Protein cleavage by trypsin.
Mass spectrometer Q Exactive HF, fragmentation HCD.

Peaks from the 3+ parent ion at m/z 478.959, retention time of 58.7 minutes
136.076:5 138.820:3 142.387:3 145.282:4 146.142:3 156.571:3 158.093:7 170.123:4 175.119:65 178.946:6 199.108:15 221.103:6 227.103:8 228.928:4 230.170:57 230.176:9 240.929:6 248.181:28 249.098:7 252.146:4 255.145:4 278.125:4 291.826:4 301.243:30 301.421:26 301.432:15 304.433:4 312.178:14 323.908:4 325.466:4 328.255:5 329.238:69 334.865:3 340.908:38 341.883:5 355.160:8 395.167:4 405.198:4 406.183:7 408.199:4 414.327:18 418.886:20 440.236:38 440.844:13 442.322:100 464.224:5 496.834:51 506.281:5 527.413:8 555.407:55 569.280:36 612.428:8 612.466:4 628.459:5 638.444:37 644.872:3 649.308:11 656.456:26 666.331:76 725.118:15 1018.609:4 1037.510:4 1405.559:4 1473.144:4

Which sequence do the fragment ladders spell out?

The precursor ion (m/z 478.959, charge 3+) has a neutral mass of 1433.855 Da.

Beginning at water plus a proton (19.018), read the y ions from the C-terminus:
y1 175.119: +156.101 = R
y2 312.178: +137.059 = H
y3 440.236: +128.058 = Q
y4 569.280: +129.044 = E
y5 666.331: +97.051 = P
Spacing between the final y ion and MH+: 768.53 = a gap that this step does not resolve

b series, N-terminal residue first, counted from a proton (1.007):
b1 329.238: +328.231 = V with the terminal +229.16
b2 442.322: +113.084 = L/I
b3 555.407: +113.085 = L/I
b4 656.456: +101.049 = T

Across the two ladders, b 656.456 to the complement of y 666.331: 113.08 = L/I

For the matched peptide, (+229.16)-VLLTLPEQHR, the calculated mass is 1433.856 Da. Telling L from I takes more than these masses.

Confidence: almost certain, 99%
Fragment assignments: b2 at 442.322; y5 at 666.331; b1 at 329.238; y1 at 175.119; intact tag at 230.170; b3 at 555.407; y3 at 440.236; b4-H2O at 638.444; y4 at 569.280; a1 at 301.243; b4 at 656.456; a2 at 414.327; PE-CO internal at 199.108; y2 at 312.178; y5-NH3 at 649.308; PE internal at 227.103; a3 at 527.413; PEQ internal at 355.160; y1-NH3 at 158.093; a4 at 628.459; EQH internal at 395.167